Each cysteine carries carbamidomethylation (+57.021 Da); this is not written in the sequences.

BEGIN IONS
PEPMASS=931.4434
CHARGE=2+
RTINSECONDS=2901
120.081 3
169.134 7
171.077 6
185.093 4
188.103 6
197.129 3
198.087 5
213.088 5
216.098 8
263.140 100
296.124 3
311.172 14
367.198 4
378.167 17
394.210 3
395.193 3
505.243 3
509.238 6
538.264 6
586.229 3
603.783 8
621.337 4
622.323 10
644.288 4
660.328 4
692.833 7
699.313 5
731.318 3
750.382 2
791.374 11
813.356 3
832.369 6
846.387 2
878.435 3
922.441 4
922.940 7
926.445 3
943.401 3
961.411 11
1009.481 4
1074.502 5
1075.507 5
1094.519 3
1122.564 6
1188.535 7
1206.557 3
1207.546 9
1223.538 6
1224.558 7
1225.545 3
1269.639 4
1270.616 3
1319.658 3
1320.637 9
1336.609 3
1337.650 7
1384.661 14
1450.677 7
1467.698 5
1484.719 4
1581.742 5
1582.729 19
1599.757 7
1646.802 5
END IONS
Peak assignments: 263.140 -> y2 +PF; 378.167 -> y3 +D; 1094.519 -> y9; 1223.538 -> y10 +E; 1336.609 -> y11 +I; 1450.677 -> y12 +N; 1646.802 -> y14 +PV; 216.098 -> b2 +QS; 1224.558 -> b11; 1337.650 -> b12 +I; 1484.719 -> b13 +F; 1599.757 -> b14 +D; 198.087 -> b2-H2O; 296.124 -> b3-NH3; 394.210 -> b4-H2O; 395.193 -> b4-NH3; 509.238 -> b5-NH3; 621.337 -> b6-H2O; 622.323 -> b6-NH3; 750.382 -> b7-H2O; 1075.507 -> b10-H2O; 538.264 -> b10-H2O 2+; 1206.557 -> b11-H2O; 1207.546 -> b11-NH3; 603.783 -> b11-H2O 2+; 1319.658 -> b12-H2O; 1320.637 -> b12-NH3; 660.328 -> b12-H2O 2+; 1467.698 -> b13-NH3; 1581.742 -> b14-H2O; 1582.729 -> b14-NH3; 791.374 -> b14-H2O 2+; 188.103 -> a2; 922.441 -> prec-H2O 2+; 922.940 -> prec-NH3 2+; 169.134 -> int. PV-CO; 185.093 -> int. SP; 197.129 -> int. PV; 213.088 -> int. DP; 311.172 -> int. PVN; 120.081 -> imm(F)
Peptide candidates: {"QSPVNIETSHMIFDPF": 0.99}
Modified residues: none
Theoretical neutral mass: 1860.8716 Da
Error: +0.3 ppm
Explained intensity: 76%
Bond coverage: 9 of 15
Protein's organism: Homo sapiens
Measured neutral mass: 1860.872 Da

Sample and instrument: The material is from Homo sapiens. Fragmentation was done with HCD.